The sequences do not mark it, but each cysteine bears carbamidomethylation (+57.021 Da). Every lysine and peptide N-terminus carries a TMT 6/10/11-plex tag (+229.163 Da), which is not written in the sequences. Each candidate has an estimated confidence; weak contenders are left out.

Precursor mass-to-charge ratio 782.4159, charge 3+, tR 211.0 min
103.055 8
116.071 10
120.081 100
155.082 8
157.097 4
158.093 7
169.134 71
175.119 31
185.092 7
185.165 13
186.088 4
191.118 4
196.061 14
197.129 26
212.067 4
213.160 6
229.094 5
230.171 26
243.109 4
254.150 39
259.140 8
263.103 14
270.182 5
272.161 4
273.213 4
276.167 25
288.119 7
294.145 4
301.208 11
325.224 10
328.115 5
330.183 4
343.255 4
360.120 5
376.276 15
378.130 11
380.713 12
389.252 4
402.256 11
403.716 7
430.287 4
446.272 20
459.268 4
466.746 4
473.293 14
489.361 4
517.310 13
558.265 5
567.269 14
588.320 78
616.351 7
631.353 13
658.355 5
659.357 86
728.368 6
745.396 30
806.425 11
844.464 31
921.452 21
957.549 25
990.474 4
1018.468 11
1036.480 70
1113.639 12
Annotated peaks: 120.081 Imm-F; 157.097 int(VG); 158.093 y1-17; 169.134 int(PV-28); 175.119 y1; 185.165 int(VL-28); 186.088 int(NA); 197.129 int(PV); 213.160 int(VL); 229.094 int(NN); 230.171 whole tag; 243.109 int(NAG); 254.150 int(PVG); 259.140 y2-17; 263.103 int(FD); 270.182 int(GVL); 272.161 int(GIT); 273.213 a1; 276.167 y2; 288.119 int(TAD); 301.208 b1; 328.115 int(DDP); 378.130 int(FDD); 389.252 y3; 402.256 b2; 446.272 y4; 473.293 b3; 517.310 y5; 588.320 b4; 631.353 y6; 659.357 b5; 728.368 y7-17; 745.396 y7; 806.425 b6; 844.464 y8; 921.452 b7; 957.549 y9; 1018.468 b8-18; 1036.480 b8; 1113.639 y11
ID: ATADAFDDPVGVLVNNAGITR
Estimated probability: 99%
Modifications: only the fixed ones; Chemical formula: C99[13C]4H166N27[15N]O34; Monoisotopic mass: 2344.2226 Da; Intensity explained: 84%; Source protein: 3-oxoacyl-[acyl-carrier-protein] reductase (EMIHUDRAFT_438770, R1CUW5); Protein's organism: Emiliania huxleyi; Observed mass: 2344.226 Da; Order taken from the database: P9-V10, G11-V12

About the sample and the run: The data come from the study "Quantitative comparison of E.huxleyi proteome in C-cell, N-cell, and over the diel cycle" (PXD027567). Derived from Emiliania huxleyi. Enzyme used for proteolysis: trypsin. Run on Q Exactive HF, fragmented with HCD.